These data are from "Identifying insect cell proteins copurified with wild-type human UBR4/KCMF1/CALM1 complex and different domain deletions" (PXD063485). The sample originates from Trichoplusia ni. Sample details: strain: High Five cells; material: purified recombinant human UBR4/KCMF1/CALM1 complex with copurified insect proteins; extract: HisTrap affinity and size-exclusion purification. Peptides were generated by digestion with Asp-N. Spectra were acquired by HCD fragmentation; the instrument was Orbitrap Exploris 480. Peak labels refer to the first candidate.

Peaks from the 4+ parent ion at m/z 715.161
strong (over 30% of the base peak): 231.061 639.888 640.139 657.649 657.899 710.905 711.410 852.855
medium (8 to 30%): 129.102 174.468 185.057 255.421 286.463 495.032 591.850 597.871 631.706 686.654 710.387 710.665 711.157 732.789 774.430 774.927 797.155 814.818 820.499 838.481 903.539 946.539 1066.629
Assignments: y11^2 = 710.39 | y12^2 = 774.43 | y13^2 = 838.48 | y17^2 = 1066.63 | y17^3 = 711.41 | y20^3 = 820.50 | y21^3 = 852.86 | y21^4 = 639.89 | y22^4 = 657.65 | b2 = 231.06 | b11^2 = 591.85 | parent-18^4 = 710.67 | parent-17^4 = 710.91 | y21^4 isotope = 640.14 | y22^4 isotope = 657.90 | parent-17^4 isotope = 711.16 | y12^2 isotope = 774.93
Assignment: DDAPAKKKLSKKKLARQKEKMMRE - good, 90%
Intensity explained: 78% | Protein: Large ribosomal subunit protein uL22 (LOC113503318, A0A7E5WJV7) | Species: Trichoplusia ni